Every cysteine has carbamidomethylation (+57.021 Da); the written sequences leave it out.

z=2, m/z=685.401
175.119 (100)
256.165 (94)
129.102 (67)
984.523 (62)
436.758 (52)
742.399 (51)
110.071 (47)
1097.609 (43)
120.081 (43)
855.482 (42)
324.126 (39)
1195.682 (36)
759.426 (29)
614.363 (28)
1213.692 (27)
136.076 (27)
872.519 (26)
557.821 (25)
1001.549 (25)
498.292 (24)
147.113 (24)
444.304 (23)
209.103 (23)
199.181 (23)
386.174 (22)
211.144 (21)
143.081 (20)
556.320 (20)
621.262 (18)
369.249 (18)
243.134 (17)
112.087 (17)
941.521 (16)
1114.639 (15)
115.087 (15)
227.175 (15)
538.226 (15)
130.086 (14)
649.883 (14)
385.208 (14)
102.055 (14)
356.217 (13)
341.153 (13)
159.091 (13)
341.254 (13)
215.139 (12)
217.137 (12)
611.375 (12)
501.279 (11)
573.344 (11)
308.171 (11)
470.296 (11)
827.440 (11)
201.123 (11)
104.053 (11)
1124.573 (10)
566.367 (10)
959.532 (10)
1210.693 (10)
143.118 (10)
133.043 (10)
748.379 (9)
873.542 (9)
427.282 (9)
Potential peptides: {"AALLELWELRR": "99%"}
Modified residues: none; Chemical formula: C63H104N18O16; Theoretical neutral mass: 1368.7878 Da; Matched intensity: 62%; Cleavages seen: 9 of 10; Protein match: Spectrin alpha chain, non-erythrocytic 1 (SPTAN1, Q13813); Protein's organism: Homo sapiens; Observed mass: 1368.787 Da
Annotation:
ion	m/z
y1	175.119
y3	444.304
y4	573.344
y5	759.426
y6²⁺	436.758
y7	1001.549
y7²⁺	501.279
y8	1114.639
y8²⁺	557.821
y9²⁺	614.363
y10²⁺	649.883
b2	143.081
b3	256.165
b4	369.249
b5	498.292
b6	611.375
b10	1195.682
y3-NH3	427.282
y4-NH3	556.320
y5-NH3	742.399
y6-NH3	855.482
y7-NH3	984.523
y8-NH3	1097.609
y9-NH3	1210.693
a2	115.087
a4	341.254
a5	470.296
int(LL-CO)	199.181
int(LE-CO)	215.139
int(LL)	227.175
int(LE)	243.134
int(LLE)	356.217
E immonium	102.055
R-NH3 immonium	112.087
W immonium	159.091

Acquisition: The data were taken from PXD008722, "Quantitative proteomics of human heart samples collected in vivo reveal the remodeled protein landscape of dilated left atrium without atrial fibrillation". The origin of the sample is Homo sapiens. Recorded for this sample: material: right atrium biopsy; clinical group: mitral valve regurgitation; fraction: 5. The peptides come from proteins digested with trypsin. The mass spectrometer used was Q Exactive, with HCD as the fragmentation method.